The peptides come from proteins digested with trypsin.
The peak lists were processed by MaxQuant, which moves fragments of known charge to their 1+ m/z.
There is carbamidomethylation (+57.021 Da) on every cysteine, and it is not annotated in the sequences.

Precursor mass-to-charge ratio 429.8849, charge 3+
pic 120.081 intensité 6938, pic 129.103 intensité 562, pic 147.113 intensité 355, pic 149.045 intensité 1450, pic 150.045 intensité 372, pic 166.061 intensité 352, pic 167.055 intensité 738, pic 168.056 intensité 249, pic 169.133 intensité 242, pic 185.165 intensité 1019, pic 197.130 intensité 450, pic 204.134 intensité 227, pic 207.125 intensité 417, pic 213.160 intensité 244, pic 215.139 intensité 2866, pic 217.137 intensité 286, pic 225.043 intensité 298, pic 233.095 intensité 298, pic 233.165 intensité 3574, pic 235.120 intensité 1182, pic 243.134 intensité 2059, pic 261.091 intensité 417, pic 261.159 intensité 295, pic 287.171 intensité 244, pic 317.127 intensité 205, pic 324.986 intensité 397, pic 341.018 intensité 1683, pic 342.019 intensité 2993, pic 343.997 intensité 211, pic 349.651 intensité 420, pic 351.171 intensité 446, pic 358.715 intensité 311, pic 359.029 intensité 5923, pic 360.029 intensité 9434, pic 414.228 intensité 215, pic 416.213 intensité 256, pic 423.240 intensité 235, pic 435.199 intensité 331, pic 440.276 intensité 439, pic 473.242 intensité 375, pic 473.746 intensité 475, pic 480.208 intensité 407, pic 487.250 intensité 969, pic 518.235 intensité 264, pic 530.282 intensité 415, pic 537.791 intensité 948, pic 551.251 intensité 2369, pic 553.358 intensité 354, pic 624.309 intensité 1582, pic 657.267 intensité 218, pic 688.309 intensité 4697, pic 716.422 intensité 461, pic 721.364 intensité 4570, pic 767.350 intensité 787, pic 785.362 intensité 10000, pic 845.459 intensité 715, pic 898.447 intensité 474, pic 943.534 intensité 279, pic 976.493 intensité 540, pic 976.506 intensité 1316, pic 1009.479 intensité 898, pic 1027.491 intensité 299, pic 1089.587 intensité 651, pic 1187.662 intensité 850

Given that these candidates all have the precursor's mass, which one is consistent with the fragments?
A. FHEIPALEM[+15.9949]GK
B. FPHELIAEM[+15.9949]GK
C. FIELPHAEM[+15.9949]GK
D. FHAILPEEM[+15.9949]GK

FIELPHAEM[+15.9949]GK, option C. For the b and y ions, the match counts are 5 for A, 6 for B, 10 for C and 4 for D.

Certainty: very high
Annotation:
  120.081 imm. F
  129.103 y(1)-H2O
  147.113 y(1)
  204.134 y(2)
  233.165 a(2)
  261.159 b(2)
  287.171 y(3)-CH4SO
  351.171 y(3)
  416.213 y(4)-CH4SO
  435.199 internal PHAE
  480.208 y(4)
  487.250 y(5)-CH4SO
  551.251 y(5)
  624.309 y(6)-CH4SO
  688.309 y(6)
  721.364 y(7)-CH4SO
  767.350 y(7)-H2O
  785.362 y(7)
  898.447 y(8)
  1009.479 y(9)-H2O
  1027.491 y(9)